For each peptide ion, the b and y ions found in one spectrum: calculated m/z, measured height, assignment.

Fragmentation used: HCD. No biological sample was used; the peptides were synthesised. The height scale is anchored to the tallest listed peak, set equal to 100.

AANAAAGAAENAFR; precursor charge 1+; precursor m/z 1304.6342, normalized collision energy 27
mz[175.119]=40 (y1)
mz[322.187]=12 (y2)
mz[393.224]=10 (y3)
mz[507.267]=100 (y4)
mz[598.294]=12 (b8)
mz[669.331]=10 (b9)
mz[798.374]=13 (b10)
mz[835.406]=10 (y8)
mz[906.443]=9 (y9)
mz[977.480]=10 (y10)
mz[983.454]=23 (b12)
mz[1048.517]=12 (y11)
mz[1130.522]=16 (b13)

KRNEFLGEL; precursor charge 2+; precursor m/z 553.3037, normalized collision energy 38
mz[132.102]=89 (y1)
mz[264.648]=7 (b4++)
mz[285.203]=9 (b2)
mz[318.166]=5 (y3)
mz[338.182]=24 (b5++)
mz[394.724]=8 (b6++)
mz[399.246]=12 (b3)
mz[423.235]=9 (b7++)
mz[487.756]=8 (b8++)
mz[528.289]=64 (b4)
mz[675.357]=95 (b5)
mz[788.441]=59 (b6)
mz[845.463]=100 (b7)
mz[974.505]=66 (b8)
mz[977.505]=5 (y8)

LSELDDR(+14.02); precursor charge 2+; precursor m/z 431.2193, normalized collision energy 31
mz[189.135]=35 (y1)
mz[201.123]=20 (b2)
mz[266.640]=1 (y4++)
mz[304.162]=67 (y2)
mz[330.166]=4 (b3)
mz[419.188]=30 (y3)
mz[532.273]=41 (y4)
mz[661.315]=62 (y5)
mz[748.347]=100 (y6)